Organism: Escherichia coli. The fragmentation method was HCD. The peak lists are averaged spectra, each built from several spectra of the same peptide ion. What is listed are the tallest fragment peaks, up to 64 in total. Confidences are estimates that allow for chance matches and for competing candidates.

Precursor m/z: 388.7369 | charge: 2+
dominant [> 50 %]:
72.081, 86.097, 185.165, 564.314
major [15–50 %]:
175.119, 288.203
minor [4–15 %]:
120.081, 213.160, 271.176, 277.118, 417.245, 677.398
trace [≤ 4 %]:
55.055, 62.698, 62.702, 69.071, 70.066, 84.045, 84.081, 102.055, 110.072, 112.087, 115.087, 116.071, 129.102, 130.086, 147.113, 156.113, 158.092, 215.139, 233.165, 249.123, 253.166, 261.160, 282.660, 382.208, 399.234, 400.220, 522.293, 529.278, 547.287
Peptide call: VLFVNGK
Conf.: 98%
Alternatives: none
Modifications: none | Chemical formula: C37H61N9O9 | Calculated mass: 775.4592 Da | Residues whose order the peaks leave open: V4-G6
Fragment assignments: L/I immonium at 86.097, a2 at 185.165, y5 at 564.314, V immonium at 72.081, b2 at 213.160, y6 at 677.398, F immonium at 120.081, y4 at 417.245, y5-NH3 at 547.287, y1-H2O at 129.102, y1 at 147.113, internal LF-CO at 233.165, K-NH3 immonium at 84.081, y1-NH3 at 130.086, y5²⁺ at 282.660, y4-H2O at 399.234, internal LF at 261.160, y4-NH3 at 400.220